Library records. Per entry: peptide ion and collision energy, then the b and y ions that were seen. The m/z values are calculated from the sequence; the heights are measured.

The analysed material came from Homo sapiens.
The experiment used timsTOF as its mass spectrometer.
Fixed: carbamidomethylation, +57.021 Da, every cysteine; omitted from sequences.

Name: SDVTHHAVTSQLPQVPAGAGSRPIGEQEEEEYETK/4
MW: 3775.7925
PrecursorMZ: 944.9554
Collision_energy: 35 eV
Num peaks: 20
377.2031 67 y3+
582.2756 53 b11++
638.8177 87 b12++
677.3002 41 b6+
751.3734 49 b14++
800.9075 100 b15++
847.4057 39 b8+
849.4339 71 b16++
948.4534 49 b9+
976.4476 57 y17++
1004.9584 54 y18++
1035.4854 8 b10+
1040.4769 74 y19++
1089.0033 76 y20++
1138.5375 38 y21++
1163.5439 7 b11+
1202.5668 49 y22++
1251.0931 47 y23++
1276.6281 39 b12+
1307.6353 73 y24++

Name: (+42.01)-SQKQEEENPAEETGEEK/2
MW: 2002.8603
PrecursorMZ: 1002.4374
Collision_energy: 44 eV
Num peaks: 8
462.2195 46 y4+
514.2620 100 b4+
563.2672 68 y5+
643.3046 45 b5+
692.3098 35 y6+
901.3898 25 b7+
989.4422 30 y9+
1015.4327 61 b8+

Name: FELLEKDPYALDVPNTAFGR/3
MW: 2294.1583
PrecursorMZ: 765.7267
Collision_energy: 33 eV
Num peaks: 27
277.1183 28 b2+
381.6983 95 y7++
390.2024 4 b3+
431.2325 54 y8++
450.2459 39 y4+
486.7555 45 b8++
503.2864 32 b4+
551.2936 31 y5+
580.8066 47 y11++
603.8057 31 b10++
632.3290 27 b5+
665.3365 36 y6+
710.8646 55 y13++
717.8612 31 b12++
762.3893 100 y7+
767.3954 45 b13++
861.4577 46 y8+
875.4509 29 b7+
896.9468 42 y16++
953.4889 20 y17++
972.5037 25 b8+
976.4847 22 y9+
1135.5670 22 b9+
1160.6058 31 y11+
1206.6041 52 b10+
1319.6882 15 b11+
1434.7151 17 b12+

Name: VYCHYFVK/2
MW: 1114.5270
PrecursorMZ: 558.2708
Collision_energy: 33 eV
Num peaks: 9
393.2496 93 y3+
423.1697 51 b3+
556.3130 58 y4+
560.2286 61 b4+
693.3719 100 y5+
723.2919 40 b5+
853.4025 73 y6+
870.3604 69 b6+
1016.4659 25 y7+

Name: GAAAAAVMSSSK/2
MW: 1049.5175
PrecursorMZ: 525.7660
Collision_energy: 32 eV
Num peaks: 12
271.1401 58 b4+
321.1768 53 y3+
342.1772 32 b5+
408.2089 91 y4+
413.2143 71 b6+
539.2494 88 y5+
638.3178 74 y6+
709.3549 95 y7+
780.3920 100 y8+
851.4291 73 y9+
904.4193 27 b11+
922.4662 62 y10+

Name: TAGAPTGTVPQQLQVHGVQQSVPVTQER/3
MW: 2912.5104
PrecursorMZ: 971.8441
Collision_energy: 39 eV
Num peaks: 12
230.1135 57 b3+
301.1506 62 b4+
499.2511 73 b6+
556.2726 61 b7+
657.3203 63 b8+
729.3890 80 y6+
756.3887 49 b9+
1043.5480 41 y9+
1079.5718 82 y19++
1129.1060 100 y20++
1171.6066 49 y10+
1327.6964 53 y12+

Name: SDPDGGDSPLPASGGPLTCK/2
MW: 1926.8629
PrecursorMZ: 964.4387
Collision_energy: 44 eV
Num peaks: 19
307.1435 100 y2+
408.1911 32 y3+
415.1460 7 b4+
472.1674 42 b5+
529.1889 32 b6+
618.3279 55 y5+
644.2158 47 b7+
675.3494 28 y6+
731.2479 58 b8+
732.3709 41 y7+
819.4029 56 y8+
828.3006 18 b9+
941.3847 46 b10+
987.4928 80 y10+
1100.5769 46 y11+
1109.4746 35 b12+
1197.6296 32 y12+
1284.6616 38 y13+
1456.7101 37 y15+

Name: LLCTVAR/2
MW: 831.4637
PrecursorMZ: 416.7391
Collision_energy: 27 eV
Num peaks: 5
345.2245 22 y3+
387.2061 28 b3+
446.2722 14 y4+
606.3028 100 y5+
719.3869 25 y6+

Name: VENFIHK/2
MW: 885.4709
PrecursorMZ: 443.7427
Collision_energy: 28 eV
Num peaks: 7
284.1717 44 y2+
397.2558 27 y3+
490.2296 16 b4+
544.3242 34 y4+
658.3671 82 y5+
740.3726 21 b6+
787.4097 100 y6+